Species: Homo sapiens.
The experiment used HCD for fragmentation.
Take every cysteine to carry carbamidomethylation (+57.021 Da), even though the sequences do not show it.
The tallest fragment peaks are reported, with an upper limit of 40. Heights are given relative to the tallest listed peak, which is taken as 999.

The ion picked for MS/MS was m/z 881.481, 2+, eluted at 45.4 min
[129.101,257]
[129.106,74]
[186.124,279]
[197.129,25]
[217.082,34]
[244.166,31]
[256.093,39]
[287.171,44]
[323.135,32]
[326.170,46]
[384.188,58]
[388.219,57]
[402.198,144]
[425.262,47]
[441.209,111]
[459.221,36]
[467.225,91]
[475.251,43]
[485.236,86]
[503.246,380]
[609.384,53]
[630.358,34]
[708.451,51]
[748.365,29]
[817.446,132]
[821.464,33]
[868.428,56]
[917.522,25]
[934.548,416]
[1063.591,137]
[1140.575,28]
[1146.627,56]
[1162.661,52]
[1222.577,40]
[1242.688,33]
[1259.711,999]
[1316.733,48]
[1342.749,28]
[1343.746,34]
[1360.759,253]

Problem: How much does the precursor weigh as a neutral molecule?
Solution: 1760.947 Da, calculated as (m/z − 1.00728) × 2.

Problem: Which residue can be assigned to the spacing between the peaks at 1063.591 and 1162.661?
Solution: The peaks are 99.070 apart, matching valine (V) with residue mass 99.068.

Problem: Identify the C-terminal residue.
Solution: Leucine or isoleucine, i.e. L/I.

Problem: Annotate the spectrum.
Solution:
mz,ion
425.262,y3 +HRI
609.384,y5 +AI
708.451,y6 +V
934.548,y8 +PE
1063.591,y9 +E
1162.661,y10 +V
1259.711,y11 +P
630.358,y11(2+)
1360.759,y12 +T
217.082,b2 +DT
402.198,b4 +GK
503.246,b5 +T
917.522,y8-NH3
1242.688,y11-NH3
1342.749,y12-H2O
256.093,b3-H2O
384.188,b4-H2O
485.236,b5-H2O
475.251,a5
186.124,GK internal
197.129,PV internal
287.171,TGK internal
326.170,PVE internal
388.219,TGKT internal
1343.746,y12-H2O iso1

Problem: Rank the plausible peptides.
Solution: DTGKTPVEPEVAIHRI (99%)